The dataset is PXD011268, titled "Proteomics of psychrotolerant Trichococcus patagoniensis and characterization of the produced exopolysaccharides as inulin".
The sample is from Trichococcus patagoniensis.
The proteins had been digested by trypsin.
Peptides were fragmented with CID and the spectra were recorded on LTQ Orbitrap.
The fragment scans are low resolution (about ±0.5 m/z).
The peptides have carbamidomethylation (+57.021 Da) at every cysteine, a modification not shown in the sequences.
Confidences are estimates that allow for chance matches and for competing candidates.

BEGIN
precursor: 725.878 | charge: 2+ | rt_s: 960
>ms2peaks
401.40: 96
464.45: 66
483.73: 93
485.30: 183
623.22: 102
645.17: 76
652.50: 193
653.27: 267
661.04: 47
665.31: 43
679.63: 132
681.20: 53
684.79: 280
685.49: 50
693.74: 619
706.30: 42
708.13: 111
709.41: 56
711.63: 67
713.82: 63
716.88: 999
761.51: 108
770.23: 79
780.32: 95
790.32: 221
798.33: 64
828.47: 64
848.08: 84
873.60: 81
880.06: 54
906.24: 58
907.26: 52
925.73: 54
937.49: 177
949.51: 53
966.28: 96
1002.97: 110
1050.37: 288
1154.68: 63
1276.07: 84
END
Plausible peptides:
- ESAIIM(ox)HPAPVNR (prob. 90%)
Modifications: oxidation on M6 | Monoisotopic mass: 1449.7398 Da | Explained intensity: 52% | Backbone bonds with an ion: 5 of 12 | Observed mass: 1449.741 Da
Assignments:
716.88 → precursor-H2O^2
1050.37 → y(9)
653.27 → y(6)
790.32 → y(7)
652.50 → y(12)-H2O^2
485.30 → y(4)
937.49 → y(8)
966.28 → b(9)
401.40 → b(4)
780.32 → b(7)-H2O
483.73 → b(9)^2
770.23 → a(7)
798.33 → b(7)